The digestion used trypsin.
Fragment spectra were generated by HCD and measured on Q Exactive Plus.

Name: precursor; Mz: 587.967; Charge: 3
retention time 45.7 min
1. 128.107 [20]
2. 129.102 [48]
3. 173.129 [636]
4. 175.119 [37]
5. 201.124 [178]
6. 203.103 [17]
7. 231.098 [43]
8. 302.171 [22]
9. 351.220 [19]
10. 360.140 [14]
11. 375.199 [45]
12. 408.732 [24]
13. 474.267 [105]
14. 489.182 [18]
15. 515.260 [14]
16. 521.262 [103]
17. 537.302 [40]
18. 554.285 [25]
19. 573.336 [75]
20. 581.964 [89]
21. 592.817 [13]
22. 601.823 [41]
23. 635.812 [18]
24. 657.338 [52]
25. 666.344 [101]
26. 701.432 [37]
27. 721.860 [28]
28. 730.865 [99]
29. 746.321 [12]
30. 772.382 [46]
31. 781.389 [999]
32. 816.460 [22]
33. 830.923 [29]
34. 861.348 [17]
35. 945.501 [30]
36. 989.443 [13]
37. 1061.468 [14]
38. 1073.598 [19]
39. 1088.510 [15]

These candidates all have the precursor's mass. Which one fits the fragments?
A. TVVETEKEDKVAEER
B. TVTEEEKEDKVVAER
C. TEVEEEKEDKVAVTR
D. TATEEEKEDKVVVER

B.

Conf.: 0.99
Peak assignments: 175.119 (y1), 375.199 (y3), 474.267 (y4), 573.336 (y5), 701.432 (y6), 351.220 (y6++), 816.460 (y7), 408.732 (y7++), 945.501 (y8), 1073.598 (y9), 537.302 (y9++), 601.823 (y10++), 666.344 (y11++), 730.865 (y12++), 781.389 (y13++), 521.262 (y13+++), 830.923 (y14++), 554.285 (y14+++), 201.124 (b2), 302.171 (b3), 1061.468 (b9), 592.817 (y10-H2O++), 657.338 (y11-H2O++), 721.860 (y12-H2O++), 772.382 (y13-H2O++), 635.812 (b11-H2O++), 173.129 (a2), 581.964 (prec-H2O+++), 203.103 (int(TE-CO)), 231.098 (int(TE)), 360.140 (int(TEE)), 489.182 (int(TEEE))